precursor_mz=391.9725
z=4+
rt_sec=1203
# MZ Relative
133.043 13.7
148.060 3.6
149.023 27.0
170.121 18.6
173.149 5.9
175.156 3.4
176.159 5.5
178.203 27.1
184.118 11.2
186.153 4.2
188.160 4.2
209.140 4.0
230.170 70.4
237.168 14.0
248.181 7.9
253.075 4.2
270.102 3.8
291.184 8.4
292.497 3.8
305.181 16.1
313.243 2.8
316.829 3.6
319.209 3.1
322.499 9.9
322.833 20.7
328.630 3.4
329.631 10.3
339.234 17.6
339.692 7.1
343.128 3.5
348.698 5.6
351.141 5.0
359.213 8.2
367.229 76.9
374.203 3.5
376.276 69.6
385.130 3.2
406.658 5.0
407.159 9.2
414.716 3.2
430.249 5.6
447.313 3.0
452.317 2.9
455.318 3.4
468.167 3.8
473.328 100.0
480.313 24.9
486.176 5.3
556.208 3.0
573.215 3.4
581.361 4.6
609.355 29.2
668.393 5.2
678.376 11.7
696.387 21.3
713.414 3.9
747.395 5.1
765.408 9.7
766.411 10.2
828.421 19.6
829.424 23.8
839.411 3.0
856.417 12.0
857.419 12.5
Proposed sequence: (tmt)-HLESC(cam)HVPK(tmt), probability 99%
Modified residues: a TMT 6/10/11-plex tag on the N-terminus, carbamidomethylation on C5 and a TMT 6/10/11-plex tag on K9; Chemical formula: C63[13C]8H115N17[15N]2O18S; Precursor error: +0.7 ppm; Share of listed intensity explained: 65%; Measured neutral mass: 1563.861 Da; Order not fixed by the main ion series: H6-V7
Peak identities: 133.043 is Imm-C(cam) | 184.118 is b1++ | 230.170 is whole tag | 237.168 is y2++ | 305.181 is b3++ | 339.234 is a1+ | 339.692 is b4-H2O++ | 348.698 is b4++ | 367.229 is b1+ | 376.276 is y1+ | 385.130 is int(SC(cam)H) | 452.317 is a2+ | 455.318 is y2-H2O+ | 473.328 is y2+ | 480.313 is b2+ | 581.361 is a3+ | 609.355 is b3+ | 668.393 is a4+ | 678.376 is b4-H2O+ | 696.387 is b4+ | 828.421 is a5+ | 856.417 is b5+ | 857.419 is b5+ isotope

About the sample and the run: Organism: Mus musculus. Recorded for this sample: run type: fraction series; material: liver; genotype: Hlcs floxed; time: 24 h fasted; tmt mix: eGFP-injected control and iCre-injected Hlcs liver knockout; fraction: 2. The digest was prepared with trypsin. These are HCD spectra acquired on Orbitrap Fusion Lumos.